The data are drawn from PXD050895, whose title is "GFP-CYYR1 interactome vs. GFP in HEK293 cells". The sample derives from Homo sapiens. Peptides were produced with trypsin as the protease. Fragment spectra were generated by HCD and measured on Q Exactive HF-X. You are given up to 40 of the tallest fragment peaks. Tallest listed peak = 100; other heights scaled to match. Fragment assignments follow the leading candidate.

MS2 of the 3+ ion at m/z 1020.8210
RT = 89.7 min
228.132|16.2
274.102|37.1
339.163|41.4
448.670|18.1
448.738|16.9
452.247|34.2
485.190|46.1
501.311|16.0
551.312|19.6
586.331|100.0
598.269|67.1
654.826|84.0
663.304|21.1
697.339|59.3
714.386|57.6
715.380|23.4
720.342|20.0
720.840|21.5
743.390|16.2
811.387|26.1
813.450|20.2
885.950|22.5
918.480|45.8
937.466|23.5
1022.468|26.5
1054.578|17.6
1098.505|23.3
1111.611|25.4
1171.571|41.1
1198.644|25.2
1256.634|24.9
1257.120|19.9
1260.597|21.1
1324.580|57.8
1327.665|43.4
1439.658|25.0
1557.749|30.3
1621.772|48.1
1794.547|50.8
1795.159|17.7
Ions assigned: [(501.311, "y4"), (1098.505, "y9"), (1324.580, "y11"), (1621.772, "y14"), (811.387, "y14²⁺"), (274.102, "b3"), (743.390, "b7"), (1171.571, "b11"), (654.826, "b12²⁺"), (1439.658, "b13"), (720.342, "b13²⁺"), (1260.597, "y11-CH4SO"), (720.840, "b13²⁺ 13C")]
Peptide: SADVEKLADELHMPSLPEMM[+15.9949]FGDNVLR (0.55); alternatively SADVEKLADELHMPSLPEM[+15.9949]MFGDNVLR (0.30)
The site of the modification is ambiguous.
Source protein: TIP41-like protein (TIPRL, O75663)
Protein positions: 30-56
Observed mass: 3059.441 Da